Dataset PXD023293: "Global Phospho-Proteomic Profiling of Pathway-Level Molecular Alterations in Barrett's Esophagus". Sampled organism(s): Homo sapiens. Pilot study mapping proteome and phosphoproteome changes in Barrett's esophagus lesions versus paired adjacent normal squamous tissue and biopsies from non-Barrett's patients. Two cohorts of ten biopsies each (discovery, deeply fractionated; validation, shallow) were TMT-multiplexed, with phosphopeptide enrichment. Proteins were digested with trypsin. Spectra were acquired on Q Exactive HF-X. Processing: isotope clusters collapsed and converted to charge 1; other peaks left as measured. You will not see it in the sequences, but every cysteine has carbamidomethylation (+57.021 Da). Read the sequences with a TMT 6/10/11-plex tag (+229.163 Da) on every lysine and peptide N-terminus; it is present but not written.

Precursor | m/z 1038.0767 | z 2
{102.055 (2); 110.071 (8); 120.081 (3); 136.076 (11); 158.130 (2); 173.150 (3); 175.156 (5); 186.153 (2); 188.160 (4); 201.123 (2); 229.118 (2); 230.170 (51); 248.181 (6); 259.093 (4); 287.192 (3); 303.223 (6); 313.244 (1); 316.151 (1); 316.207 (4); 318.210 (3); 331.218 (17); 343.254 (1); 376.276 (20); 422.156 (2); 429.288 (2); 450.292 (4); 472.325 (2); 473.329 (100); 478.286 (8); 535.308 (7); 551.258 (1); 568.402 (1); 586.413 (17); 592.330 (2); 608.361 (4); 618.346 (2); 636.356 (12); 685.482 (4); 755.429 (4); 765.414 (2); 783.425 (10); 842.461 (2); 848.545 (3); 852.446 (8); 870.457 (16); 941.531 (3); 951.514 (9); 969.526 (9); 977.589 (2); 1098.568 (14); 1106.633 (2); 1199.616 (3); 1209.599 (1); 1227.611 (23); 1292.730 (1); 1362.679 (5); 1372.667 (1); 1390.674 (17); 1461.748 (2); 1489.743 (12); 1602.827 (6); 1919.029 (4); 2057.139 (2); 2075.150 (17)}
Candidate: TFGTFSVEEYVLPK (near certain, 99%)
PTMs: only the fixed ones; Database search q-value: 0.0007; Protein: Alpha-2-macroglobulin-like protein 1 (A2ML1, A8K2U0); Protein's organism: Homo sapiens; Residues whose order the peaks leave open: none
Fragment ions: 102.055 (immonium E); 120.081 (immonium F); 136.076 (immonium Y); 201.123 (internal VE-CO); 229.118 (internal VE); 230.170 (intact tag); 259.093 (internal EE); 303.223 (a_1); 316.151 (internal SVE); 331.218 (b_1); 376.276 (y_1); 422.156 (internal EEY); 450.292 (a_2); 473.329 (y_2); 478.286 (b_2); 535.308 (b_3); 568.402 (y_3-H2O); 586.413 (y_3); 608.361 (a_4); 618.346 (b_4-H2O); 636.356 (b_4); 685.482 (y_4); 755.429 (a_5); 765.414 (b_5-H2O); 783.425 (b_5); 842.461 (a_6); 848.545 (y_5); 852.446 (b_6-H2O); 870.457 (b_6); 941.531 (a_7); 951.514 (b_7-H2O); 969.526 (b_7); 977.589 (y_6); 1098.568 (b_8); 1106.633 (y_7); 1199.616 (a_9); 1209.599 (b_9-H2O); 1227.611 (b_9); 1292.730 (y_9); 1362.679 (a_10); 1372.667 (b_10-H2O); 1390.674 (b_10); 1461.748 (a_11); 1489.743 (b_11); 1602.827 (b_12); 2075.150 (precursor)